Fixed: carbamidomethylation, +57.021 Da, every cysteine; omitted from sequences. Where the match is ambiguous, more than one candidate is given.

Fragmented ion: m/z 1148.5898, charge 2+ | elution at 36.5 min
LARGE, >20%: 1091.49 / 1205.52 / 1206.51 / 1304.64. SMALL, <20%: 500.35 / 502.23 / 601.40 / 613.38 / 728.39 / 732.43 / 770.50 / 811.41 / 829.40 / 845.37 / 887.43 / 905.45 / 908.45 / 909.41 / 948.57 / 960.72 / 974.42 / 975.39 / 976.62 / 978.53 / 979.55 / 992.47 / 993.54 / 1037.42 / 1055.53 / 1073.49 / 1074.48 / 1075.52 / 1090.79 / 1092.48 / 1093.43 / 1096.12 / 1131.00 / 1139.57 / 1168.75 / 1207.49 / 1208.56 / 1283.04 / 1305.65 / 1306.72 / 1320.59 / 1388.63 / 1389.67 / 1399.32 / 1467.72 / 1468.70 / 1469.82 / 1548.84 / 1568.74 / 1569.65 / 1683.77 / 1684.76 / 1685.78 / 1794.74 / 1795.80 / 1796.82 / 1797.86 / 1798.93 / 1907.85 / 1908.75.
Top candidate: GESLILDTYVPAEGSYVLVDR, confident, 99%
Modified residues: none
Molecular formula: C103H162N24O35
Calculated mass: 2295.1634 Da
Explained intensity: 85%
Bonds covered: 9 of 20
Measured neutral mass: 2295.165 Da
Residues the ladder does not order: G1-E2, S3-I5, P11-E13, G14-V17, L18-R21
Fragment assignments:
* 1205.52 = y11
* 1206.51 = y11 isotope
* 1091.49 = b10
* 1304.64 = y12
* 1305.65 = y12 isotope
* 1073.49 = b10-H2O
* 1092.48 = b10 isotope
* 992.47 = b9
* 1074.48 = b10-H2O isotope
* 1568.74 = y14
* 1683.77 = y15
* 974.42 = b9-H2O
* 1569.65 = y14 isotope
* 993.54 = b9 isotope
* 1467.72 = y13
* 908.45 = y8
* 1796.82 = y16
* 1468.70 = y13 isotope
* 1684.76 = y15 isotope
* 1797.86 = y16 isotope
* 1388.63 = b13
* 1055.53 = y19 2+
* 829.40 = b8
* 909.41 = y8 isotope
* 728.39 = b7
* 811.41 = b8-H2O
* 1139.57 = precursor-H2O 2+
* 1794.74 = b17
* 1795.80 = b17 isotope
* 502.23 = y4
* 1389.67 = b13 isotope

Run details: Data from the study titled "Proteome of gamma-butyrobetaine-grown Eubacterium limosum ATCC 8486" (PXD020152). Taxonomy: Eubacterium limosum. Proteome of Eubacterium limosum grown on gamma-butyrobetaine to identify enzymes for its demethylation. Four biological replicate cultures were analyzed; comparison to lactate-grown cells comes from earlier datasets. The sample: strain: ATCC 8486; genome: CP019962.1; material: cells; treatment: gamma-butyrobetaine as growth substrate; dose: 50 mM; medium: defined anaerobic low salt medium. Proteins were digested with trypsin. Instrument | Orbitrap Fusion. Expect fragment mass errors of up to 0.5 m/z.